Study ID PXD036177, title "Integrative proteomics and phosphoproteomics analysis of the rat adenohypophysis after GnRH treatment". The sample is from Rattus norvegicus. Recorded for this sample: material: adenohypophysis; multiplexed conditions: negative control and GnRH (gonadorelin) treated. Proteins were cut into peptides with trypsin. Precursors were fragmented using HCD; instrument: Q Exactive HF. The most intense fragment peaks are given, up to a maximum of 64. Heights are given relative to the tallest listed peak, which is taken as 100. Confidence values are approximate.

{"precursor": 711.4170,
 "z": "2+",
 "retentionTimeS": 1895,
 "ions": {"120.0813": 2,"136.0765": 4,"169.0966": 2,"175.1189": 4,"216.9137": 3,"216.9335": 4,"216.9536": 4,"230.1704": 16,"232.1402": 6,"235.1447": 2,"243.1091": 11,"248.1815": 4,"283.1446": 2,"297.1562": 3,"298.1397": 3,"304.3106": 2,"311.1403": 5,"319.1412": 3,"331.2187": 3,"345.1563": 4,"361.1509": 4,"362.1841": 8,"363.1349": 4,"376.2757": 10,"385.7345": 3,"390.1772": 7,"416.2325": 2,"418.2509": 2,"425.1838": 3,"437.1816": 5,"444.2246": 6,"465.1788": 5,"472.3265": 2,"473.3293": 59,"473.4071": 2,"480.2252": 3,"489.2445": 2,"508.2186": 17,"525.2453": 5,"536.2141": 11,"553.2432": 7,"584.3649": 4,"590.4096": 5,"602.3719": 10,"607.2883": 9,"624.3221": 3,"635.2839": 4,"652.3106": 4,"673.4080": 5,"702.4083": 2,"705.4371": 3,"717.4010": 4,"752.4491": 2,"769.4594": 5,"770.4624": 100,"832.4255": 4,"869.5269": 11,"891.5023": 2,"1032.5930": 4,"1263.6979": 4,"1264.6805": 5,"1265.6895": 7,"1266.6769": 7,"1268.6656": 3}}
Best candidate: (tmt)-TSLADDTLK(tmt) (90%)
PTMs: a TMT 6/10/11-plex tag on the N-terminus and a TMT 6/10/11-plex tag on K9 | Explained intensity: 14% | Backbone bonds with an ion: 7 of 8 | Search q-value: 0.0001 | Observed mass: 1420.819 Da | Order not shown by the fragments: T7-L8
Peak labels: 376.28 y1; 590.41 y3; 705.44 y4; 891.50 y6; 331.22 b1; 418.25 b2; 602.37 b4; 717.40 b5; 832.43 b6; 584.36 b4-18; 702.41 parent-18^2; 230.17 intact tag